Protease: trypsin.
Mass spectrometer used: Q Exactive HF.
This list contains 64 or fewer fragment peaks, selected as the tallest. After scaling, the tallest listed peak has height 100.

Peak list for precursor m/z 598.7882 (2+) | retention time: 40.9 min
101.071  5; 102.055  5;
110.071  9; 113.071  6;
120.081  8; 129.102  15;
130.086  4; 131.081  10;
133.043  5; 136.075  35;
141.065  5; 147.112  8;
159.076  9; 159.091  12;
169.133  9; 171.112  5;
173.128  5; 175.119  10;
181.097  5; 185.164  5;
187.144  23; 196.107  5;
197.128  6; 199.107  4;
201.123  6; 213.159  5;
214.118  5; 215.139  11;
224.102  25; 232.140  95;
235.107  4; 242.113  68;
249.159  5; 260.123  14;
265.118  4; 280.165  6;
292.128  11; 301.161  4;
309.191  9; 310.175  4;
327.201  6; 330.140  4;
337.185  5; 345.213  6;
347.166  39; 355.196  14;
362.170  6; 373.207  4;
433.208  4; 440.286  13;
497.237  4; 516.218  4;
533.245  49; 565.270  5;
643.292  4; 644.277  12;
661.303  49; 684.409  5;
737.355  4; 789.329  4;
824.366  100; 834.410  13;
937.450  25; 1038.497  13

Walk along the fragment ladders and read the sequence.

The neutral mass calculated from the precursor m/z 598.7882 and charge 2+ is 1195.562 Da.

y ladder, read from the C-terminal end, beginning with water plus a proton (19.018):
y1 175.119: +156.101 = R
y2 232.140: +57.021 = G
y3 347.166: +115.026 = perhaps D
y4 533.245: +186.079 = W
y5 661.303: +128.058 = Q
y6 824.366: +163.063 = Y
y7 937.450: +113.084 = L/I
y8 1038.497: +101.047 = T
Beyond the last y ion, up to the whole peptide (MH+): 158.07 = a gap that could be A + S, or G + T

Starting from a proton (1.007), the b series reads from the N-terminus:
b2 159.076: +158.069 = a gap that could be A + S, or G + T
b3 260.123: +101.047 = T
b4 373.207: +113.084 = L/I

Putting the steps together: (158.069 Da)TLYQW(115.026 Da)GR. This is not a full sequence. Each L may be isoleucine.

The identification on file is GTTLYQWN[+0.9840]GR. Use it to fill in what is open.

GT accounts for the 158.069 gap (calc. 158.069).
N[+0.9840] accounts for the 115.026 gap (calc. 115.027).
The whole peptide comes to 1195.562 Da, against 1195.562 measured.

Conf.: 99%
Peak identities: y6 824.366, y2 232.140, b3-H2O 242.113, y4 533.245, y5 661.303, y3 347.166, immonium Y 136.075, y7 937.450, TL-CO internal 187.144, b3 260.123, b4-H2O 355.196, y8 1038.497, y5-NH3 644.277, immonium W 159.091, YQ internal 292.128, TL internal 215.139, y1 175.119, a2 131.081, b2 159.076, TL-H2O internal 197.128, a4 345.213, immonium Q 101.071, b2-H2O 141.065, y4-NH3 516.218, b4 373.207, y3-NH3 330.140